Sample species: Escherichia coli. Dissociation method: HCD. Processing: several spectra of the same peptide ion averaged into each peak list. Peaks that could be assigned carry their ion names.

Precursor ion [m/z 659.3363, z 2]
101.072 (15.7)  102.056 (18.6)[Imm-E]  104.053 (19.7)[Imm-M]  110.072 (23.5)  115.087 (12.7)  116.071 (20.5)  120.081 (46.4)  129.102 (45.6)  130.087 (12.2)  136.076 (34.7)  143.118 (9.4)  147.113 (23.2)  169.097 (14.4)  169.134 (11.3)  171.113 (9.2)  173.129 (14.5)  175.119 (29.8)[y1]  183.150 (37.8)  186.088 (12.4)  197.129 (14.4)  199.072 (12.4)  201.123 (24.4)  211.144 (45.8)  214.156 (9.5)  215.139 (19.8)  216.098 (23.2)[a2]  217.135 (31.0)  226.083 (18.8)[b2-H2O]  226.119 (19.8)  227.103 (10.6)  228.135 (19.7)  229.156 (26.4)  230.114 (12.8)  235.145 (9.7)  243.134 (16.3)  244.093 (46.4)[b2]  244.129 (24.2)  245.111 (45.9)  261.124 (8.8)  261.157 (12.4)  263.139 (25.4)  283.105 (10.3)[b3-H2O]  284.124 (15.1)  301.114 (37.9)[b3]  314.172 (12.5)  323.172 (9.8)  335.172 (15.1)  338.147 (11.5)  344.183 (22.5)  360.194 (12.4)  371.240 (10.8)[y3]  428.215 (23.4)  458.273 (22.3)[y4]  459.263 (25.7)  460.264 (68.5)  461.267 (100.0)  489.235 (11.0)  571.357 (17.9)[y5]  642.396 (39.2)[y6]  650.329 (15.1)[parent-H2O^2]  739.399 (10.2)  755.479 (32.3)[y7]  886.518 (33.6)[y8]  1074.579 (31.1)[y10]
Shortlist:
#1 NEGMMLALSPVR [99%]
Mods: none
Formula: C55H96N16O17S2
Theoretical neutral mass: 1316.6581 Da
Intensity explained: 28%